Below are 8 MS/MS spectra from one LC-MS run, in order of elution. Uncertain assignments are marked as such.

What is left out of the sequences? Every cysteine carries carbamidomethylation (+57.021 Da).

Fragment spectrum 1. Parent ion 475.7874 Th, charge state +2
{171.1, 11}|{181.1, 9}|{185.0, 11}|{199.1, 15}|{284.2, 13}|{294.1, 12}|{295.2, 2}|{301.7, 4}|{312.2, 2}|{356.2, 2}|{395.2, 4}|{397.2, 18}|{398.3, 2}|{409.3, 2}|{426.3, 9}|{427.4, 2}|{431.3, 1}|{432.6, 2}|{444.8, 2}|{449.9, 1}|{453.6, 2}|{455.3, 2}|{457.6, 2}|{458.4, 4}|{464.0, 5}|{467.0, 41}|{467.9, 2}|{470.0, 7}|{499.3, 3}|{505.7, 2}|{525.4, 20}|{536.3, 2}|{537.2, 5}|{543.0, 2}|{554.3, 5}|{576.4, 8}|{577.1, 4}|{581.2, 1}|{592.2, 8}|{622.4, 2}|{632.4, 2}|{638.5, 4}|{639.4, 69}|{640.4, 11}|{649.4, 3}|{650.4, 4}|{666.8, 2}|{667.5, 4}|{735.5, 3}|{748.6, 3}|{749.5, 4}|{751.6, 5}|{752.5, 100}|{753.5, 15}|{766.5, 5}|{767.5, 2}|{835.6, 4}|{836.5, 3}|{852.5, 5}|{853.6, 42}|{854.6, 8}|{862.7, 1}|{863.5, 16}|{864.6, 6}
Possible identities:
  PTINQLVR[Label:13C(6)15N(4)] (confidence 0.99)
Monoisotopic mass: 949.5584 Da | Bond coverage: 7 of 7 | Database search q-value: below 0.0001 | From protein: Small ribosomal subunit protein uS12 (rpsL, A6QEJ7)
Fragment assignments:
185.0 y1+ +R[Label:13C(6)15N(4)]
397.2 y3+ +LV
525.4 y4+ +Q
639.4 y5+ +N
752.5 y6+ +I
853.6 y7+ +T
199.1 b2+ +PT
312.2 b3+ +I
426.3 b4+ +N
554.3 b5+ +Q
667.5 b6+ +L
766.5 b7+ +V
622.4 y5-NH3+
735.5 y6-NH3+
835.6 y7-H2O+
181.1 b2-H2O+
294.1 b3-H2O+
536.3 b5-H2O+
537.2 b5-NH3+
649.4 b6-H2O+
650.4 b6-NH3+
749.5 b7-NH3+
171.1 a2+
284.2 y2+ or a3+
467.0 prec-H2O++
398.3 y3+ iso1
640.4 y5+ iso1
753.5 y6+ iso1
767.5 b7+ iso1
854.6 y7+ iso1

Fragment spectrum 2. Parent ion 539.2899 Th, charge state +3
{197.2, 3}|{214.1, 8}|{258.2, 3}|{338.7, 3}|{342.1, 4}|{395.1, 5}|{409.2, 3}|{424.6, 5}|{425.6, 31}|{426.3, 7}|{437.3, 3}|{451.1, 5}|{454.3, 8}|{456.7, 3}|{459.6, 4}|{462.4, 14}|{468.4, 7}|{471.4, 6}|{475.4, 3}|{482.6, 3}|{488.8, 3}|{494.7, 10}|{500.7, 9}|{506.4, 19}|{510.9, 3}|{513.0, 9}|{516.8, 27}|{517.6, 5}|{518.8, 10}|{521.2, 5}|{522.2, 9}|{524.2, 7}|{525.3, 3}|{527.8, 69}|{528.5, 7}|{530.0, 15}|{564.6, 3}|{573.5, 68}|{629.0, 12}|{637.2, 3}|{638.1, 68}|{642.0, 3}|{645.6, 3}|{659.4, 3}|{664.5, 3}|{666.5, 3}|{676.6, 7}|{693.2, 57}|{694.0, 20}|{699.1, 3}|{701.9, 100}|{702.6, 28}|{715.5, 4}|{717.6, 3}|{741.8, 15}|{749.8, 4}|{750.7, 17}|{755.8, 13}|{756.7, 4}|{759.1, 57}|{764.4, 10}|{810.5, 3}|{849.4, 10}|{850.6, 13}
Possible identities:
  VNQELNELHAEIAK[Label:13C(6)15N(2)] (confidence 0.99)
Monoisotopic mass: 1614.8457 Da | Bond coverage: 5 of 13 | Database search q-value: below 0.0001
Fragment assignments:
516.8 y9++
573.5 y10++ +L
638.1 y11++ +E
425.6 y11+++
701.9 y12++ +Q
759.1 y13++ +N
506.4 y13+++
214.1 b2+ +VN
342.1 b3+ +Q
522.2 y5-NH3+
629.0 y11-H2O++

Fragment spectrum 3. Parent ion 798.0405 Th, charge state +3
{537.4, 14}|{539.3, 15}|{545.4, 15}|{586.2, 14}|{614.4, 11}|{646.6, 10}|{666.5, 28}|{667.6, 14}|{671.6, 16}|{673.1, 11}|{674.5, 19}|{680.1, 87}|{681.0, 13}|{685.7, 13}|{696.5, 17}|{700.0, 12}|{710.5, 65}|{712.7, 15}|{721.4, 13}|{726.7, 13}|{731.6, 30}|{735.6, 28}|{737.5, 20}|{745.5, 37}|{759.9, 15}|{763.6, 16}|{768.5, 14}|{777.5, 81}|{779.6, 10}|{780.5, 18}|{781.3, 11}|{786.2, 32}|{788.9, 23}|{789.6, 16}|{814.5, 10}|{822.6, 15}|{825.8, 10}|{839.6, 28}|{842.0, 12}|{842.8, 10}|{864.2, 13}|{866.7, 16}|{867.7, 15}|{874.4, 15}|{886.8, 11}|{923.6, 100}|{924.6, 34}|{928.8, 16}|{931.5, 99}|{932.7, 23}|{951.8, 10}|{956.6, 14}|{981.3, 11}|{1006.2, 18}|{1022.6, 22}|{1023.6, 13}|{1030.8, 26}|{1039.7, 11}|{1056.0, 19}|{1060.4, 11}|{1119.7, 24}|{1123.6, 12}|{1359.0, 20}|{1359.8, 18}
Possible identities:
  LSDVDEYNQEFNVEPGNSLSK[Label:13C(6)15N(2)] (confidence 0.35)
Fragment assignments:
710.5 y7+
839.6 y8+ +E
786.2 y14++
777.5 b13++
842.0 b14++ +E
1119.7 b20++

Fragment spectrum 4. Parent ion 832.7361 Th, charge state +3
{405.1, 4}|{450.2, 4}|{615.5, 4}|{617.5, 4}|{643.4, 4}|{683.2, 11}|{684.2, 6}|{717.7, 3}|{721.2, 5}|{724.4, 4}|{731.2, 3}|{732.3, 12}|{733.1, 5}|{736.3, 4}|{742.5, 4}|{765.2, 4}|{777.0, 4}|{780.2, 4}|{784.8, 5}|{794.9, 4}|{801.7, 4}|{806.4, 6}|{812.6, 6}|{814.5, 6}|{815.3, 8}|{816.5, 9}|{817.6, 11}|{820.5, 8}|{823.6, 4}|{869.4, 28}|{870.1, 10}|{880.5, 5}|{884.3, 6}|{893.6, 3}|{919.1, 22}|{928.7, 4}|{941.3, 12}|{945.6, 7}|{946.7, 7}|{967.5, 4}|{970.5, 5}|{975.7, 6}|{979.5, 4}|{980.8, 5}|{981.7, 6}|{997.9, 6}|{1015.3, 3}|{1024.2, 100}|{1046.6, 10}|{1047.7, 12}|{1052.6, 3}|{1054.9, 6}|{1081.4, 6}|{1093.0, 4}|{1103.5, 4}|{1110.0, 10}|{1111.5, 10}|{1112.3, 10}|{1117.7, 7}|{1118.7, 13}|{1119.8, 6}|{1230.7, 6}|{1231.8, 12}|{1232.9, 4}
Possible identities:
  YDGNPLVNAMCVGVINHDMIQK[Label:13C(6)15N(2)] (confidence 0.90)
Monoisotopic mass: 2495.1851 Da | Bond coverage: 7 of 21 | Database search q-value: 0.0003 | From protein: Phosphoribosylformylglycinamidine synthase subunit PurL (purL, A6QFS7)
Fragment assignments:
893.6 y7+
777.0 y13++
812.6 y14++ +A
869.4 y15++ +N
975.7 y17++ +LV
1024.2 y18++ +P
683.2 y18+++
1110.0 y20++ +GN
450.2 b4+
919.1 y16++ or b17-H2O++

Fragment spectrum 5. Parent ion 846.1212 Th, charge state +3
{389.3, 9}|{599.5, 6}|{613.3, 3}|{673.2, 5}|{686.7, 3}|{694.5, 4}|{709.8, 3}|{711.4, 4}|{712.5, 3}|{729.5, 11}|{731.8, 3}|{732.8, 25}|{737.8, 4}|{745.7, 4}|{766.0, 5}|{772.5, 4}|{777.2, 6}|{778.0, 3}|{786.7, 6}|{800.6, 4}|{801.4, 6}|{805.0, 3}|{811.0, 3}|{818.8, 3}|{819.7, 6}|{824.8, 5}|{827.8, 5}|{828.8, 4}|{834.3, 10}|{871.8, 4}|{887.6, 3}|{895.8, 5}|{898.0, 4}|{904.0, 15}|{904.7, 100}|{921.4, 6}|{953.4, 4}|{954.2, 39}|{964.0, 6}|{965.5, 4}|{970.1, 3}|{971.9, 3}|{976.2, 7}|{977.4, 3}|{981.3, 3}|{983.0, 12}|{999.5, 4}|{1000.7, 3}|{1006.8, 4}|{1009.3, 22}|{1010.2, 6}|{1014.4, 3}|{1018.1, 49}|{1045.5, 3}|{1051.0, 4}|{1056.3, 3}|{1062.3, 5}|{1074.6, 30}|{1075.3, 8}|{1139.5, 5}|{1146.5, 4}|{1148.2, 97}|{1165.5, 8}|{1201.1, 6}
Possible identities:
  LQFIQVPSEQLEESHFVGIGLR[Label:13C(6)15N(4)] (confidence 0.90)
Monoisotopic mass: 2535.3361 Da | Bond coverage: 5 of 21 | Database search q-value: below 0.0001 | From protein: Uncharacterized protein (NWMN_1324, A0A0H3KGE4)
Fragment assignments:
904.7 y16++
954.2 y17++ +V
1018.1 y18++ +Q
1074.6 y19++ +I
1148.2 y20++ +F
389.3 b3+ +LQF
729.5 b6+ +IQV
1009.3 y18-H2O++ or y18-NH3++

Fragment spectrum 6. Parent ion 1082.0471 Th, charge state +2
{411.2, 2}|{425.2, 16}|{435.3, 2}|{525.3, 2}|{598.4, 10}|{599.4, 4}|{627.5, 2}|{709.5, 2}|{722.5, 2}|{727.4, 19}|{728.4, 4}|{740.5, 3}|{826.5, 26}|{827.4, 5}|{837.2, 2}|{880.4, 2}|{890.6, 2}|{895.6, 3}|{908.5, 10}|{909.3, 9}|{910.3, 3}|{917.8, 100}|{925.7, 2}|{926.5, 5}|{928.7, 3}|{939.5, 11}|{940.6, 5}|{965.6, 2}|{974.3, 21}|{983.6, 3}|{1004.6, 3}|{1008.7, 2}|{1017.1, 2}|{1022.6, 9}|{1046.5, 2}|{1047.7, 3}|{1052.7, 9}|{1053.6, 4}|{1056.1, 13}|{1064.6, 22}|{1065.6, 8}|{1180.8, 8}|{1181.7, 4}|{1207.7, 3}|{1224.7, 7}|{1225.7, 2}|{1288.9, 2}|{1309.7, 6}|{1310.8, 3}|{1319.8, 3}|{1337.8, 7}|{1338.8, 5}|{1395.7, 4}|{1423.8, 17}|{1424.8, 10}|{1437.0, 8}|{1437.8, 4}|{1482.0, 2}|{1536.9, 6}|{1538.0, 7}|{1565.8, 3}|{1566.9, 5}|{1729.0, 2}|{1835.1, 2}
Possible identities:
  SELPAEINEQLIVEYYSR[Label:13C(6)15N(4)] (confidence 0.99)
Monoisotopic mass: 2162.0771 Da | Bond coverage: 12 of 17 | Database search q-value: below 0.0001 | From protein: Small ribosomal subunit protein uS4 (rpsD, A6QHQ3)
Fragment assignments:
435.3 y3+ +YSR[Label:13C(6)15N(4)]
598.4 y4+ +Y
727.4 y5+ +E
826.5 y6+ +V
939.5 y7+ +I
1052.7 y8+ +L
1180.8 y9+ +Q
1309.7 y10+ +E
1423.8 y11+ +N
1536.9 y12+ +I
917.8 y15++ +PAE
974.3 y16++ +L
627.5 b6+
740.5 b7+ +I
983.6 b9+ +NE
1224.7 b11+ +QL
1337.8 b12+ +I
1437.0 b13+ +V
1565.8 b14+ +E
1729.0 b15+ +Y
709.5 y5-H2O+
908.5 y15-H2O++
722.5 b7-H2O+
965.6 b9-H2O+
1207.7 b11-NH3+
1319.8 b12-H2O+
1538.0 a14+
728.4 y5+ iso1
827.4 y6+ iso1
940.6 y7+ iso1
1053.6 y8+ iso1
1181.7 y9+ iso1
1225.7 b11+ iso1
1310.8 y10+ iso1
1338.8 b12+ iso1
1424.8 y11+ iso1
1437.8 b13+ iso1

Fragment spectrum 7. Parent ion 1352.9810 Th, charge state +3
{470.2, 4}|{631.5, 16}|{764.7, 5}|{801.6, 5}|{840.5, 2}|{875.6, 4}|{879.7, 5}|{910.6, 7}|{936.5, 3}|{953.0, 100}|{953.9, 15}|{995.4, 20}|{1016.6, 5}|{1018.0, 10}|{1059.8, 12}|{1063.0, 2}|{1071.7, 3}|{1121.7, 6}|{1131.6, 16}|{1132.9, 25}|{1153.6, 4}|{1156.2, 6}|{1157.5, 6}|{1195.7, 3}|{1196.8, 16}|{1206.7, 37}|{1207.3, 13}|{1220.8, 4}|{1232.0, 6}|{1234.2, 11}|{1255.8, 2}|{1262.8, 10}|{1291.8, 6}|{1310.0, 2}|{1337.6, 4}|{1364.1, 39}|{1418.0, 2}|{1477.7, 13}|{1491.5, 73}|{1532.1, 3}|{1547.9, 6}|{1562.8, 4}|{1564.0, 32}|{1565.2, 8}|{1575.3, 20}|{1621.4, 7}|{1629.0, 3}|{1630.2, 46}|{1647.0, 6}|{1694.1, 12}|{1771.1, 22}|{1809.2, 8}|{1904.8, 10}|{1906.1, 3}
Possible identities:
  ESNGQVNAYNPSGASGLFQTMPGWGPTNTVDQQINAAVK[Label:13C(6)15N(2)] (confidence 0.90)
Monoisotopic mass: 4055.9163 Da | Bond coverage: 11 of 38 | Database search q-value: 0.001 | From protein: Probable transglycosylase IsaA (isaA, A6QK59)
Fragment assignments:
879.7 y8+
1564.0 y15+
875.6 y16++ +W
1018.0 y19++ +MPG
1132.9 y21++ +QT
1262.8 y23++ +LF
1547.9 y30++
1771.1 y34++
631.5 b12++
1647.0 b17+
1532.1 b30++
1059.8 y20-H2O++
1157.5 b11-NH3+
1904.8 b19-NH3+
1565.2 y15+ iso1

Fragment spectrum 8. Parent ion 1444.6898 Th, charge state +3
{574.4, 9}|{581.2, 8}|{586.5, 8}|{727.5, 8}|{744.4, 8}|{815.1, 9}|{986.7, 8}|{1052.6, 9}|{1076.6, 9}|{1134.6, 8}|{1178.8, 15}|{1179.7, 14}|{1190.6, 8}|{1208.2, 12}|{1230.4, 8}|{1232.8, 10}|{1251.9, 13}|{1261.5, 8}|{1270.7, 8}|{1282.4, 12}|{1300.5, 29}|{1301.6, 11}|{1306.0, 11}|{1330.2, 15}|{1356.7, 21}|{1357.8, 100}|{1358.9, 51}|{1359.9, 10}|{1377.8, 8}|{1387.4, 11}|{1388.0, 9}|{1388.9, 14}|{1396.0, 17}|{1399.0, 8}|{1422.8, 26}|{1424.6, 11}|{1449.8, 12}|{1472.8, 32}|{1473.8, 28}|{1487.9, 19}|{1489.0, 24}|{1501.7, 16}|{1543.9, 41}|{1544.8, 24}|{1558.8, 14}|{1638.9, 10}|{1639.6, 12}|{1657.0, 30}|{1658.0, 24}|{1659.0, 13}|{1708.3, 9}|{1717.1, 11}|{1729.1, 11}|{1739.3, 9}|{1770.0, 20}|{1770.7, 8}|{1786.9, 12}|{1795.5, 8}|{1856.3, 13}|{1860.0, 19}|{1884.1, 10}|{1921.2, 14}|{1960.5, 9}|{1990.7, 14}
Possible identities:
  SNSGTCYNQR[Label:13C(6)15N(4)]PIVAVGDVVEYNEILADGPSMELGEMALGR[Label:13C(6)15N(4)] (confidence 0.90)
Monoisotopic mass: 4331.0411 Da | Bond coverage: 10 of 39 | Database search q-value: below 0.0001 | From protein: DNA-directed RNA polymerase subunit beta (rpoB, A6QEJ4)
Fragment assignments:
1357.8 y13+
1472.8 y14+ +D
1543.9 y15+ +A
1657.0 y16+ +L
1770.0 y17+ +I
1388.0 y26++
1388.9 b12+
1487.9 b13+ +V
744.4 b13++
1558.8 b14+ +A
1282.4 b23++
1739.3 b32++
1795.5 b33++ +L
1638.9 y16-H2O+
1358.9 y13+ iso1
1473.8 y14+ iso1
1544.8 y15+ iso1

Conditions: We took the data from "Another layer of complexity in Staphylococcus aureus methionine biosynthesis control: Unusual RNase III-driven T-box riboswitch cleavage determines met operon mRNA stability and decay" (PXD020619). organism=Staphylococcus aureus subsp. aureus str. Newman. Proteins were cut into peptides with trypsin. Fragmentation by CID. Fragment masses are of low resolution, good to about 0.5 m/z.